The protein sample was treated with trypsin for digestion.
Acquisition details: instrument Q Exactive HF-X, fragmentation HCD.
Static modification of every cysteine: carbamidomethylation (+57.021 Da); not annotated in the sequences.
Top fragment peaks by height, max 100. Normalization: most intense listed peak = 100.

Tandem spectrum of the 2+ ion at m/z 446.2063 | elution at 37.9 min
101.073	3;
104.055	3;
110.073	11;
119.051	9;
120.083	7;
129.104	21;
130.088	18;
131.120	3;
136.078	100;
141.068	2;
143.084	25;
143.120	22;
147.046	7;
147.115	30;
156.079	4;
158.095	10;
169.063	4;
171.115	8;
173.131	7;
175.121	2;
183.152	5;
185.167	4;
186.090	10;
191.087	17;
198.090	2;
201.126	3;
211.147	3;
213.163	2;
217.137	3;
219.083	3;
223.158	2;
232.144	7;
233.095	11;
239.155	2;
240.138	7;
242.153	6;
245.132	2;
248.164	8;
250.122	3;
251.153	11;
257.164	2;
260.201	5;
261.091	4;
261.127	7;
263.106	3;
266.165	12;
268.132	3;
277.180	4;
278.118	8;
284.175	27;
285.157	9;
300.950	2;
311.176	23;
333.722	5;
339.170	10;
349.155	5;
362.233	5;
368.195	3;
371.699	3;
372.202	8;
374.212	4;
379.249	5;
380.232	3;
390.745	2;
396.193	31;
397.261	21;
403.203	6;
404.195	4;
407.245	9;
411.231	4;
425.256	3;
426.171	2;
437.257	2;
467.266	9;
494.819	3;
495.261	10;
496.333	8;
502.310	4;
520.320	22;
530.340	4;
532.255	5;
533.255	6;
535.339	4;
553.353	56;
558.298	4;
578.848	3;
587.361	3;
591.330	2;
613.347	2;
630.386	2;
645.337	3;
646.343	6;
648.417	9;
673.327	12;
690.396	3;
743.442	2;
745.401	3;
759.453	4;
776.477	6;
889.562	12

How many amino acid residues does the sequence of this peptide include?
7 residues long.

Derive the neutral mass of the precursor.
Multiplying (m/z − 1.00728) by 2 gives a neutral mass of 890.398 Da.

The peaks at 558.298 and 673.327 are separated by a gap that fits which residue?
The step is 115.029; aspartate (D) has residue mass 115.027 and matches it.

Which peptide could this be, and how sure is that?
SMDFYTK (confidence 98%)

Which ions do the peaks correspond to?
136.078 = imm(Y); 147.115 = y1; 129.104 = y1-H2O; 130.088 = y1-NH3; 191.087 = a2; 673.327 = y5; 248.164 = y2; 120.083 = imm(F); 558.298 = y4; 411.231 = y3; 219.083 = b2; 104.055 = imm(M); 426.171 = DFY internal
Likely also present: YNAVLQKPYIK, charge 3, m/z 446.26; its peaks: 260.201 = y2; 278.118 = b2; 349.155 = b3; 520.320 = y4; 648.417 = y5; 776.477 = y6; 889.562 = y7